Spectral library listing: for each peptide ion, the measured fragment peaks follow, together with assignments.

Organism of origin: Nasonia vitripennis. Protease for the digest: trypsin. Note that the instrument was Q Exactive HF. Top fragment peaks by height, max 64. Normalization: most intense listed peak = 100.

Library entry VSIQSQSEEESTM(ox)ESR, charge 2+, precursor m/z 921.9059
129.102 13
131.118 7
173.129 9 int(SI-CO)
175.119 16 y1+
187.108 17 b2+
201.123 12 int(SI)
216.098 10 int(QS)
242.150 42 int(IQ)
262.151 20 y2+
282.181 36 b3-H2O+
294.147 8
300.192 4 b3+
311.172 8 int(SIQ-H2O)
317.220 17
329.181 22 int(SIQ)
344.155 4 int(QSQ)
347.229 11
391.195 14 y3+
428.250 18 b4+
463.163 7
497.271 8 b5-H2O+
515.285 8 b5+
530.304 9
538.228 10 y4+
576.242 9
639.277 15 y5+
643.340 7 b6+
645.268 9
662.312 10 y6-CH4SO+
726.307 43 y6+
734.340 4
758.345 12
763.303 15 y13-H2O++
791.354 8 y7-CH4SO+
855.349 24 y7+
857.484 72
858.910 31
869.916 25
870.429 13
890.909 81
904.445 15
984.393 41 y8+
1000.583 11
1005.576 10
1028.481 4
1049.434 11 y9-CH4SO+
1054.530 12
1113.432 30 y9+
1114.449 11
1136.466 29 y10-CH4SO+
1182.463 9 y10-H2O+
1200.467 90 y10+
1264.524 4 y11-CH4SO+
1311.513 12
1328.528 26 y11+
1351.558 34 y12-CH4SO+
1397.548 8 y12-H2O+
1398.547 11 y12-H2O+ M+1
1415.559 100 y12+
1462.589 4
1479.633 9
1480.618 7
1526.597 10 y13-NH3+
1543.616 17 y13+
Confidence: 0.99

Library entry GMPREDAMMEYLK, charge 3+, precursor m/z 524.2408
110.072 26
113.071 100
120.081 100
129.102 44 y1-H2O+
130.086 24 y1-NH3+
136.076 96 Y immonium
143.118 13
146.063 25
147.113 43 y1+
161.074 37 a2+
173.128 12
174.058 27
175.119 34
187.144 32
189.072 12 b2+
189.085 12
191.118 28
199.180 15
201.124 30
215.139 12
219.113 13
221.091 12
233.164 9
237.123 64
260.197 17 y2+
265.118 11
276.166 9
289.085 13
310.177 9
318.161 22
363.688 9
372.123 21
380.704 9
390.133 14
409.218 15
413.225 21
423.263 17 y3+
438.223 10
453.731 14
498.230 12 int(PRED)
515.742 9
538.260 14
552.303 15 y4+
560.294 65
569.263 13 int(PREDA)
597.316 14
635.314 64
659.362 27
672.344 27
683.340 26 y5+
691.825 73 y11++
700.300 11
712.340 14
751.424 10
757.325 12 b7+
760.411 16
783.379 48
786.384 10
821.454 11
830.412 27
875.437 31
960.393 24
961.384 12
1123.459 17
Confidence: 0.99

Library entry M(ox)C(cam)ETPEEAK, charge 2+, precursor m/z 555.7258
84.081 50 K-NH3 immonium
86.097 39
102.055 19 E immonium
104.053 11 M immonium
110.071 17
129.066 16
129.102 100 y1-H2O+
130.086 26 y1-NH3+
136.076 58
147.076 13
147.112 55 y1+
157.133 41
165.069 36
175.118 37
185.128 26
192.102 17
199.180 16
201.123 18 y2-NH3+
216.134 12
218.150 36 y2+
237.122 42
244.072 18 b2-CH4SO+
244.164 16
247.107 17
248.160 22
265.118 19
268.164 16
272.069 33
286.175 26
290.080 15
308.072 30 b2+
356.145 13
362.239 26
364.195 43
413.728 15
423.717 14
437.114 13 b3+
441.194 16
464.254 42
474.242 31
491.244 13
507.804 12
523.723 33 precursor-CH4SO++
538.254 15
546.764 72
573.288 45 y5+
576.370 14
588.346 32
590.324 37
600.191 11
674.332 34 y6+
690.414 25
717.389 31
718.874 25
727.383 68
740.427 14
803.377 37 y7+
804.390 12
821.451 28
826.448 13
846.430 53
927.499 32
947.481 16
963.401 12 y8+
Confidence: 0.99

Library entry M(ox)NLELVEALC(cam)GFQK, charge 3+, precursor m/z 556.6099
120.081 88 F immonium
129.102 64 y1-H2O+
130.065 35
130.086 43 y1-NH3+
132.077 22
133.043 14 C(cam) immonium
136.075 36
143.117 13
147.113 64 y1+
157.133 19
159.091 50
170.060 20
175.119 18
185.164 13
187.143 6
201.123 22 int(VE-CO)
215.101 6
215.138 6 int(LE-CO)
216.101 22
226.081 16
229.117 20 int(VE)
240.134 6 y4++
243.108 28
243.132 7 int(LE)
247.128 12
257.161 6 y2-H2O+
258.145 23 y2-NH3+
260.196 37
262.086 28 b2+
274.120 6 int(LC(cam))
275.170 14 y2+
288.132 14
299.101 7
316.127 16
365.125 19 int(C(cam)GF)
375.170 27 b3+
479.260 49 y4+
504.210 50 b4+
522.300 6
547.681 9
589.301 7 a5+
600.268 15 b5-NH3+
609.320 20
617.293 50 b5+
622.266 6 y5-NH3+
639.289 100 y5+
681.835 20
695.827 12
699.337 13 b6-NH3+
716.356 16 b6+
722.383 28
746.354 19
752.375 50 y6+
760.351 21
769.364 12
777.374 6
795.404 34
823.411 42 y7+
845.403 14 b7+
869.445 12
916.435 6 b8+
924.440 14
934.445 6 y8-H2O+
952.450 29 y8+
Confidence: 0.99